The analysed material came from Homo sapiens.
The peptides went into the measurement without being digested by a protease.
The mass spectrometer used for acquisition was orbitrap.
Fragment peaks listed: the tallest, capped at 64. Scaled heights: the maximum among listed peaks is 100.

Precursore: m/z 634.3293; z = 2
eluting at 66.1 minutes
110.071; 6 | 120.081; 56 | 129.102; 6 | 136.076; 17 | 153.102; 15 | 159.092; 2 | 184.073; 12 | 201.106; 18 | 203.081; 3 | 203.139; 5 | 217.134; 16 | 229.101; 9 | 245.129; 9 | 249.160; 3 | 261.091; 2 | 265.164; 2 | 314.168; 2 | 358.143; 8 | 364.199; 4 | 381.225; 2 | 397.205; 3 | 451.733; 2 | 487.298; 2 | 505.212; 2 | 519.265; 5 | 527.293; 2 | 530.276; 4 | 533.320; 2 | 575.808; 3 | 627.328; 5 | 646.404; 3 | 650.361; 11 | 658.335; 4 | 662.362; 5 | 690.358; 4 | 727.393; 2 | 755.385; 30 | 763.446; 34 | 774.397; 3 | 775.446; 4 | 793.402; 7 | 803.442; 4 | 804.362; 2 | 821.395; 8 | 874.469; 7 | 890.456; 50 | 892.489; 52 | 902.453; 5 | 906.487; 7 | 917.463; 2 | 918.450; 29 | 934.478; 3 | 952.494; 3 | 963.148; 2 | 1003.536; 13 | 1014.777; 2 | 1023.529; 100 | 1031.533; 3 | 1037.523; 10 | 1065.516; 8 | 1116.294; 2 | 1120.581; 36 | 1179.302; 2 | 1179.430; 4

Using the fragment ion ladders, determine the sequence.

The uncharged mass of the precursor at m/z 634.3293 (2+) is 1266.644 Da.

Reading the y ions from the C-terminus, with water plus a proton (19.018) as the start:
y2 203.139: +184.121 = a gap that could be A + L/I
y? 650.361: +447.222 = a gap that this step does not resolve
y? 763.446: +113.085 = L/I
y? 892.489: +129.043 = E
y? 1023.529: +131.040 = M
y? 1120.581: +97.052 = P
The whole peptide (MH+) lies 147.07 above the last y ion, matching F

The b series is read from the N-terminus and starts from a proton (1.007):
b2 245.129: +244.122 = a gap that could be F + P, or L/I + M
b4 505.212: +260.083 = a gap that could be E + M
b6 774.397: +269.185 = a gap that could be L/I + R
b7 902.453: +128.056 = Q
b8 1065.516: +163.063 = Y
Delta mass, final b ion to full peptide (MH+ minus water): 184.12 = a gap that could be A + L/I

b 774.397 plus y 650.361 differs from the neutral mass plus two protons by 156.10 = R

Reading, N- to C-terminus: FPMELRQY[gap 184.121] (unresolved stretches are given as masses). L stands for leucine or isoleucine, which have the same mass.

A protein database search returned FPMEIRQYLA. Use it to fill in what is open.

LA weighs 184.121, for the gap of 184.121.
Total: 1266.643 Da calculated, 1266.644 Da from the precursor.

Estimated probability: 0.99
Marked peaks: y2+ +LA 203.139, y5+ +RQY 650.361, y6+ +I 763.446, y7+ +E 892.489, y8+ +M 1023.529, y9+ +P 1120.581, b2+ +FP 245.129, b4+ +ME 505.212, b6+ +IR 774.397, b7+ +Q 902.453, b7++ 451.733, b8+ +Y 1065.516, a2+ 217.134, a8+ 1037.523, internal PM-CO 201.106, internal PM 229.101, internal ME 261.091, internal PME 358.143, internal EIRQ 527.293, internal MEIR 530.276, internal PMEIR 627.328, internal PMEIRQ 755.385, imm. F 120.081, imm. Y 136.076